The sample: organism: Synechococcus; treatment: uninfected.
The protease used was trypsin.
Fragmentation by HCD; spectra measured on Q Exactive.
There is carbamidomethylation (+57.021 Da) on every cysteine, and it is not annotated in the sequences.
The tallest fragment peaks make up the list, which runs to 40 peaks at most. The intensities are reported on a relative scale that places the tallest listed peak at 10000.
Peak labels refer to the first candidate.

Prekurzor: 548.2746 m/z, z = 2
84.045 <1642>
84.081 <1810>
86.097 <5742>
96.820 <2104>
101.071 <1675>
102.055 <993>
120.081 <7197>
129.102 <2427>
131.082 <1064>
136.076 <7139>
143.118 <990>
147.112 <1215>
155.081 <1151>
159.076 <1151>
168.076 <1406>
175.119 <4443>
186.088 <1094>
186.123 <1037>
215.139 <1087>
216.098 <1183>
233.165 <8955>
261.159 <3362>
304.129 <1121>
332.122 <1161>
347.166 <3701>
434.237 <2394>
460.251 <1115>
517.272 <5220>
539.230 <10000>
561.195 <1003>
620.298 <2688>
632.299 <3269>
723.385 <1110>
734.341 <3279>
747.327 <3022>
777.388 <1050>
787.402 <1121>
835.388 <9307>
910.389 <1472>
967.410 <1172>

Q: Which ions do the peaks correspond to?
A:
m/z 86.097: imm. L/I
m/z 120.081: imm. F
m/z 175.119: y1
m/z 215.139: internal LT
m/z 216.098: internal TN
m/z 233.165: a2
m/z 261.159: b2
m/z 434.237: y4
m/z 620.298: y6
m/z 734.341: y7
m/z 835.388: y8

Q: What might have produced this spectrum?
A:
1. FLTNADATSR - 0.99
Looks chimeric with: QGYDDGLGDR [z=2] - b2 186.088, y3 347.166, y4 460.251, y5 517.272, y6 632.299, y7 747.327, y8 910.389, y9 967.410